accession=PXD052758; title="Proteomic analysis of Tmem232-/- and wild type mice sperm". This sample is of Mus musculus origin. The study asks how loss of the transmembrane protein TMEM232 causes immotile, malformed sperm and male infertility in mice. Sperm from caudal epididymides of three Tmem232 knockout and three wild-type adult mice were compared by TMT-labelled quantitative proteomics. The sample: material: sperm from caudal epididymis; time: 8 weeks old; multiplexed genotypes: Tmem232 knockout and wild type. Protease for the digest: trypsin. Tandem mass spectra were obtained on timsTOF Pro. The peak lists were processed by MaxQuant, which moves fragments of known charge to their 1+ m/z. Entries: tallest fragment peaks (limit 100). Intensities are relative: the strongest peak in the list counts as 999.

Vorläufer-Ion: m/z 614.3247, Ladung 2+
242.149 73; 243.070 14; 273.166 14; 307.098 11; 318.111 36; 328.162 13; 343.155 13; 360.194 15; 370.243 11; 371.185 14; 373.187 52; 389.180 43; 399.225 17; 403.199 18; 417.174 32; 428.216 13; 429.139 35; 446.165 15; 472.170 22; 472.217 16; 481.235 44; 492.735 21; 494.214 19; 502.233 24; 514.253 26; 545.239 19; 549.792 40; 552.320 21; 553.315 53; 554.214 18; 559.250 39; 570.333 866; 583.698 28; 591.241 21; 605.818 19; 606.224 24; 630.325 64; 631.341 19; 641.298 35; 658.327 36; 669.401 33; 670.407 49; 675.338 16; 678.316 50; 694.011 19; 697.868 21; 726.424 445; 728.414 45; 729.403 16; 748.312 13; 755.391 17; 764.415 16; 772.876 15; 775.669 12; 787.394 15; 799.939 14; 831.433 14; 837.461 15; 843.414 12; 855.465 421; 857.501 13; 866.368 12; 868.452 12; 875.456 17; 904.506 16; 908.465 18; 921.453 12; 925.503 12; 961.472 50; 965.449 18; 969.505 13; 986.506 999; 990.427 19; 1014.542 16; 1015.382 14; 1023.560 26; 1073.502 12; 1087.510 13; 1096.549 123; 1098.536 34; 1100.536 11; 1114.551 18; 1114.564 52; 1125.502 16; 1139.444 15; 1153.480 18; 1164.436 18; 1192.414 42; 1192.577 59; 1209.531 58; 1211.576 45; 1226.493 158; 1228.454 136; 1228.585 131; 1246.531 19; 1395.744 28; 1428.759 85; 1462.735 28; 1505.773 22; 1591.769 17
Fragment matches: 242.149 b2; 318.111 internal MEG; 360.194 y3; 373.187 b3; 446.165 internal QMEG; 502.233 b4; 553.315 y5-17; 559.250 b5; 570.333 y5; 605.818 precursor-17^2; 630.325 a6; 641.298 b6-17; 658.327 b6; 669.401 y6; 726.424 y7; 837.461 y8-18; 855.465 y8; 868.452 b8; 908.465 b9-17; 986.506 y9; 1096.549 y10-18; 1114.564 y10
Best hit: LQMEGVPLGQR
Match confidence: 99%
Mods: none
Chemical formula: C52H90N16O16S
Explained intensity: 62%
Bonds covered: 7 of 10
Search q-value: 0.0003
Protein: Tetratricopeptide repeat protein 38 (Ttc38, A3KMP2)
Protein's organism: Mus musculus
Neutral mass: 1226.635 Da
Residues whose order the peaks leave open: P7-L8, G9-R11